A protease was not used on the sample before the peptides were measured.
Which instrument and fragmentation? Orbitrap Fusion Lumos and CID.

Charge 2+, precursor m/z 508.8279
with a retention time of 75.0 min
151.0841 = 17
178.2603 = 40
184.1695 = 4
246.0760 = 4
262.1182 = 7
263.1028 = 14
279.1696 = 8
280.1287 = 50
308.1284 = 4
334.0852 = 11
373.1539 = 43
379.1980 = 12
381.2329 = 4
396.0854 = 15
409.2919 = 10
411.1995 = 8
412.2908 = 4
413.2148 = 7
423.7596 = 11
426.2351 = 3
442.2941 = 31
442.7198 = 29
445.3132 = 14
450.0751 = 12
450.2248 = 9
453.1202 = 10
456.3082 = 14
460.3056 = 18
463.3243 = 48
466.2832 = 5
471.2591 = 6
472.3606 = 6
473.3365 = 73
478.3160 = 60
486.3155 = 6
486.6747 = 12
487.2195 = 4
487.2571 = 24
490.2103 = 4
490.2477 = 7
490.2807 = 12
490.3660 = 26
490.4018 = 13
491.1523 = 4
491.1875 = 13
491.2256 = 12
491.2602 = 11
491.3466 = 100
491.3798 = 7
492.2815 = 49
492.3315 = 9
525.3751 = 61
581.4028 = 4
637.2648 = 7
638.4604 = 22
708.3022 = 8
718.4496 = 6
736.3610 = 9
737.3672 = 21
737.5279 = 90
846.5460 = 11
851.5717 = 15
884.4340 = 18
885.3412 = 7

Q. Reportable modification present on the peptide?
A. None.

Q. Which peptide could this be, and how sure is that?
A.
1. VAKLILVNF, confident, 99%

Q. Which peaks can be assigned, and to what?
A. 280.13 -> y2; 379.20 -> y3; 492.28 -> y4; 718.45 -> y6; 846.55 -> y7; 412.29 -> b4; 525.38 -> b5; 638.46 -> b6; 737.53 -> b7; 851.57 -> b8; 262.12 -> y2-H2O; 263.10 -> y2-NH3

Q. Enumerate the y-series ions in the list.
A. y2, y3, y4, y6 and y7.

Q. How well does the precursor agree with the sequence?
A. Error -1.7 ppm vs. calculated m/z 508.8288.

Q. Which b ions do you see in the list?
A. b4, b5, b6, b7 and b8.

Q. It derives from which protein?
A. E3 ubiquitin-protein ligase ARIH2 (ARIH2, O95376), residues 90 to 98.